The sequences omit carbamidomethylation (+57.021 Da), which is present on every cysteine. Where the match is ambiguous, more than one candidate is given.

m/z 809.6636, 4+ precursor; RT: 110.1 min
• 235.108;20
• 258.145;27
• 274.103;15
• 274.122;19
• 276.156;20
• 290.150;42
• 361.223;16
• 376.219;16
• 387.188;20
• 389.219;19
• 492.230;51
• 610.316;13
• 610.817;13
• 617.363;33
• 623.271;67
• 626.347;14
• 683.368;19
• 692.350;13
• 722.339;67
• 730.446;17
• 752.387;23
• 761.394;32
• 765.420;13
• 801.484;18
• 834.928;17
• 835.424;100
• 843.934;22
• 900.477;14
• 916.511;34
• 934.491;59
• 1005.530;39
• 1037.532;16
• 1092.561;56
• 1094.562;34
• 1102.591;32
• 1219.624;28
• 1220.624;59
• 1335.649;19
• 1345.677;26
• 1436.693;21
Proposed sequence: AAFVKPHGTVTAANSSFLTDGASAVLVMSEEK
Match probability: 99%
Mods: none; Elemental formula: C142H227N37O47S; Mass error: +0.7 ppm; Share of listed intensity explained: 73%; Bonds covered: 17 of 31; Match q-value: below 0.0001; Protein's organism: Dicentrarchus labrax; Observed mass: 3234.625 Da; Residues whose order the peaks leave open: A1-F3, K5-H7, G8-A13, S15-F17, G21-A22, S29-E30, E31-K32
Fragment annotation:
y7	835.424
y6	722.339
y5	623.271
y12	1220.624
y8	934.491
y10	1092.561
y4	492.230
b3	290.150
y9	1005.530
b16-H2O 2+	761.394
y2-H2O	258.145
b17 2+	843.934
y14	1436.693
y3-H2O	387.188
y2	276.156
int SF	235.108
y13	1335.649
b14 2+	683.368
b4	389.219
b17-H2O 2+	834.928
b7 2+	376.219
a4	361.223
int TDG	274.103
b13 2+	626.347
b18 2+	900.477
y12 2+	610.817

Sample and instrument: The sample derives from Dicentrarchus labrax. The sample: material: liver; time: 85 days of feeding. Digestion was done with trypsin. What were the spectra measured on? Q Exactive.